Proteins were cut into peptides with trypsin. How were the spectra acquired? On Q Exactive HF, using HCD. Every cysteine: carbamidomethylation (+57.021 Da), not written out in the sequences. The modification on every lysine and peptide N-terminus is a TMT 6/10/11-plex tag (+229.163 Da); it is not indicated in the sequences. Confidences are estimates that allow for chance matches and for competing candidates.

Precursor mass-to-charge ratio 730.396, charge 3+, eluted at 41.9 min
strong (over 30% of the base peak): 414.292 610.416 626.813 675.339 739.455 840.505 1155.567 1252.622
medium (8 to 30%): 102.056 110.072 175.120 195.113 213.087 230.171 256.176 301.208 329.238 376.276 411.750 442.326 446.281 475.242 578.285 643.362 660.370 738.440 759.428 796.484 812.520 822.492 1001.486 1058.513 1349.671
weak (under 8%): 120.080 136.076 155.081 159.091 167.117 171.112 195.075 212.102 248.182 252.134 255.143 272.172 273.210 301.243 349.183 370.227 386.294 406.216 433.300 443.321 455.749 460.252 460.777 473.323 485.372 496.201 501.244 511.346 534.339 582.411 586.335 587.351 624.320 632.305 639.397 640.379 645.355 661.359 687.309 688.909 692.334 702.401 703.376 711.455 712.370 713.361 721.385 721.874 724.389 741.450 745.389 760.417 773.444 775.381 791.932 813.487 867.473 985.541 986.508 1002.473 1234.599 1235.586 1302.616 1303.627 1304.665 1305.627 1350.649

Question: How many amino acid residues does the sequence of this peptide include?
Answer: Length: 19 residues.

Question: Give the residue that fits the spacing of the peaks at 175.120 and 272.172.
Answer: Observed 97.052, residue mass 97.053, matched to proline (P).

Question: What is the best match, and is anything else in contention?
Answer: ALPVETPPPGPEDSLSTPR
Confidence in the match: 99%

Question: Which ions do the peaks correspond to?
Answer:
175.12 y1
272.17 y2
460.25 y4
660.37 y6
1001.49 y9
501.24 y9^2
1058.51 y10
1155.57 y11
578.29 y11^2
1252.62 y12
626.81 y12^2
1349.67 y13
675.34 y13^2
301.21 b1
414.29 b2
511.35 b3
610.42 b4
739.46 b5
840.51 b6
255.14 y2-17
1234.60 y12-18
1235.59 y12-17
822.49 b6-18
273.21 a1
386.29 a2
724.39 p-18^3
155.08 internal PG
167.12 internal PP-28
195.11 internal PP
252.13 internal PPG
496.20 internal PGPED
102.06 imm(E)
230.17 intact tag

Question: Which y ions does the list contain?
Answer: y1, y2, y4, y6, y9, y10, y11, y12 and y13.

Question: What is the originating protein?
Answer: Selenoprotein O (Selenoo, B2GVA1), residues 58 to 76 (not unique: other genes encoding it, 1).

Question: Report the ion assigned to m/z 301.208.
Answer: The ion at m/z 301.208 is b1, corresponding to the first residue (A), charge 1+.